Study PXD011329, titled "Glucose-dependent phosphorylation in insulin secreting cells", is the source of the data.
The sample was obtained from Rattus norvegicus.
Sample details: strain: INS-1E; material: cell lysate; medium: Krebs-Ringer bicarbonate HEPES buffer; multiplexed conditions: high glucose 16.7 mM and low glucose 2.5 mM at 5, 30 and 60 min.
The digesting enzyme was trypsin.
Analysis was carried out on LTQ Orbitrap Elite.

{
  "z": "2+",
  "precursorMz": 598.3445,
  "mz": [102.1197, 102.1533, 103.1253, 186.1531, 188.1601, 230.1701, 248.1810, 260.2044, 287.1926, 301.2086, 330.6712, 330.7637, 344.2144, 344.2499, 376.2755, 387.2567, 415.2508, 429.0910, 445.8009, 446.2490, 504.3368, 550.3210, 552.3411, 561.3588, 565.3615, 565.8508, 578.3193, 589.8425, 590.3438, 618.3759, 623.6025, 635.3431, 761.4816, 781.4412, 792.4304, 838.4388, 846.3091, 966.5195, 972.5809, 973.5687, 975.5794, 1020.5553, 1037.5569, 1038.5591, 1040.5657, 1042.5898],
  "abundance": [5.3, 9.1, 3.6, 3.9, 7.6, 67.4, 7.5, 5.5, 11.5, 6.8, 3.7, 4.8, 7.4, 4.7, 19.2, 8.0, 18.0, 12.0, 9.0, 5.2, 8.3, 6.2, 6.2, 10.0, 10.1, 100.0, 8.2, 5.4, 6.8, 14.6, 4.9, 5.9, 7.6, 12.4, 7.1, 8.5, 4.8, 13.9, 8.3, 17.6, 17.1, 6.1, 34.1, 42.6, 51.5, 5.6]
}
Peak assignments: 376.2755 y1, 504.3368 y3, 561.3588 y4, 618.3759 y5, 781.4412 y6, 287.1926 b1, 344.2144 b2, 415.2508 b3, 578.3193 b4, 635.3431 b5, 387.2567 a3, 550.3210 a4, 589.8425 p-NH3++, 230.1701 cleaved tag, 590.3438 p-NH3++ M+1
ID: (+229.16)-GGAYGGGAK(+229.16)
Confidence: high
Modifications: a TMT 6/10/11-plex tag on the N-terminus and a TMT 6/10/11-plex tag on K9
Formula: C47[13C]8H88N12[15N]2O15
Mass error: -1.5 ppm
Intensity explained: 33%
Backbone bonds with an ion: 7 of 8
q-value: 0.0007
Source protein: Presequence protease, mitochondrial (Pitrm1, A0A0G2K6D5)
Observed mass: 1194.674 Da
Order not shown by the fragments: G7-A8